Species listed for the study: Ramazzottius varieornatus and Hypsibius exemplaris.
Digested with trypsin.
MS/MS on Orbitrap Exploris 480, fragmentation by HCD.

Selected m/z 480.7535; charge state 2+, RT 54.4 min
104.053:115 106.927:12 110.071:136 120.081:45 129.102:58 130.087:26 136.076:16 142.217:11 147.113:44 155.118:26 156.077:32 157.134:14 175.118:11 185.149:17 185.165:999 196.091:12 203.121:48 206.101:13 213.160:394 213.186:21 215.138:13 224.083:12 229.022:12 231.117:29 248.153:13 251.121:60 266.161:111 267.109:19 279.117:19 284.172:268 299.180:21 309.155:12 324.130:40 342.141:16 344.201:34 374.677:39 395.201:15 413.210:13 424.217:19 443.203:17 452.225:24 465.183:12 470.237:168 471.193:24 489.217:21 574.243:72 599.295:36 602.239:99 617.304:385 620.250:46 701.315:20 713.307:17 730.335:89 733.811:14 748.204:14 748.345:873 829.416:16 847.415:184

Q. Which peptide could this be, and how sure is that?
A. LVMFGEHK (99%)

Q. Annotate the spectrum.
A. 185.17 [a2], 748.35 [y6], 213.16 [b2], 617.30 [y5], 284.17 [y2], 847.42 [y7], 470.24 [y4], 110.07 [immonium H], 104.05 [immonium M], 266.16 [y2-H2O], 730.34 [y6-H2O], 251.12 [int. MF-CO], 129.10 [y1-H2O], 203.12 [int. VM-CO], 120.08 [immonium F], 147.11 [y1], 324.13 [int. GEH], 374.68 [y6^2], 599.30 [y5-H2O], 344.20 [b3], 231.12 [int. VM], 130.09 [y1-NH3], 452.23 [y4-H2O], 279.12 [int. MF], 267.11 [int. EH], 395.20 [y3-H2O], 309.16 [y5^2], 465.18 [int. MFGE]

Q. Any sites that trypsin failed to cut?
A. Zero.

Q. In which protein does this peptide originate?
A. Vitellogenin (RvY_01073-1, A0A1D1UL42, Ramazzottius varieornatus), residues 1616 to 1623.